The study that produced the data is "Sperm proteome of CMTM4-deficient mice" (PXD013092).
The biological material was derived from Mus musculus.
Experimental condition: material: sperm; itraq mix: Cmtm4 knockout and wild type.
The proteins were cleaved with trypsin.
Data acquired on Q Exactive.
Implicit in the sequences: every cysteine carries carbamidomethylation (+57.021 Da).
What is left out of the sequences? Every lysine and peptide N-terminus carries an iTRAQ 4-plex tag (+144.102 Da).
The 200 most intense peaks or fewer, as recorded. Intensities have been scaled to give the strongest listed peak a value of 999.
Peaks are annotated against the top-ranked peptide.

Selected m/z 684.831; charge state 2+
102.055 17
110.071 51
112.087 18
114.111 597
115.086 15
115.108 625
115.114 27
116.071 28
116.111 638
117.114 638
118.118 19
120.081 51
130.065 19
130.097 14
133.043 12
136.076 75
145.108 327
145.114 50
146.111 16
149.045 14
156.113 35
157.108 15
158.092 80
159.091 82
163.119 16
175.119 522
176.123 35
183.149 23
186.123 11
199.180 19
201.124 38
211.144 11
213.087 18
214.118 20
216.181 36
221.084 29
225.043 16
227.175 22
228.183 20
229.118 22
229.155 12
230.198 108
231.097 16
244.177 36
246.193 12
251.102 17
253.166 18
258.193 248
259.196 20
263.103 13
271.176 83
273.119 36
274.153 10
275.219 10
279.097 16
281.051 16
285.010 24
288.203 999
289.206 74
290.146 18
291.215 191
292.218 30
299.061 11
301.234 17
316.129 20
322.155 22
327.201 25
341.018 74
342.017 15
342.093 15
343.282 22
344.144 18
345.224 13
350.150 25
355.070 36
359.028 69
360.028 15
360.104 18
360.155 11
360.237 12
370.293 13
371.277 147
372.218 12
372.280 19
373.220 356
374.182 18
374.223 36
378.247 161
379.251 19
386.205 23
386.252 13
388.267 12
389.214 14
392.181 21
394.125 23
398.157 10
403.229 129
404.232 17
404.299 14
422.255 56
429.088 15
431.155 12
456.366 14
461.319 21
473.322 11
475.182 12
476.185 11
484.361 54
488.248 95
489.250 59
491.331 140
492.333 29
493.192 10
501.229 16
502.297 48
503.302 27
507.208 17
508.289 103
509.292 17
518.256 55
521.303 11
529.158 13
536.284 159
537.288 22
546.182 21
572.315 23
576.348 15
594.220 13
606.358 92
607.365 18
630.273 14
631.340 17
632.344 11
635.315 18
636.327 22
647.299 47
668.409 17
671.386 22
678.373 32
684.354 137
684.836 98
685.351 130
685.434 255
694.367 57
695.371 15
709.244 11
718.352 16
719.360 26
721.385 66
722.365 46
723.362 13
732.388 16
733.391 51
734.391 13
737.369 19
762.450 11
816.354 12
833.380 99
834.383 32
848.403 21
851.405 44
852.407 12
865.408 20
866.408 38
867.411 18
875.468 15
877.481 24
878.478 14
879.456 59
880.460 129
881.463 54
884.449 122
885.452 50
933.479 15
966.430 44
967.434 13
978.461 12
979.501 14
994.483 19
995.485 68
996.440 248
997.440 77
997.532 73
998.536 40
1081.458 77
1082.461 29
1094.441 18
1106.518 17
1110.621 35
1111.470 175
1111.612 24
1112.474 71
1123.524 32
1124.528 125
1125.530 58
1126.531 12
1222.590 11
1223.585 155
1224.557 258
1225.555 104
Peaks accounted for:
ion	m/z
E immonium	102.06
R-NH3 immonium	112.09
tag reporter	114.11
tag reporter	115.11
tag reporter	115.11
tag reporter	116.11
tag reporter	117.11
tag reporter isotope	118.12
Y immonium	136.08
intact tag	145.11
intact tag isotope	146.11
y1-H2O	157.11
y1-NH3	158.09
W immonium	159.09
y1	175.12
y1 isotope	176.12
DL-CO internal	201.12
DL internal	229.12
a1	230.20
DY-CO internal	251.10
b1	258.19
b1 isotope	259.20
y2-NH3	271.18
DY internal	279.10
y2	288.20
y2 isotope	289.21
WE internal	316.13
YW-CO internal	322.16
EDD-H2O internal	342.09
DDL internal	344.14
a2	345.22
YW internal	350.15
EDD internal	360.10
b2	373.22
b2 isotope	374.22
y3-NH3	386.21
y3	403.23
y3 isotope	404.23
WED internal	431.16
y4-NH3	501.23
a3	508.29
a3 isotope	509.29
y4	518.26
b3	536.28
b3 isotope	537.29
WEDD internal	546.18
DYWE internal	594.22
y5-NH3	630.27
y5	647.30
a4	694.37
a4 isotope	695.37
b4	722.37
b4 isotope	723.36
y6-NH3	816.35
y6	833.38
y6 isotope	834.38
b5	851.41
b5 isotope	852.41
b6	966.43
b6 isotope	967.43
y7	996.44
y7 isotope	997.44
b7	1081.46
b7 isotope	1082.46
y8-NH3	1094.44
y8	1111.47
y8 isotope	1112.47
Potential peptides:
- LDYWEDDLR - 0.99
Chemical formula: C59[13C]3H89N14[15N]O20; Matched intensity: 59%; Bonds covered: 8 of 8; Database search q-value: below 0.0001; Precursor neutral mass: 1367.647 Da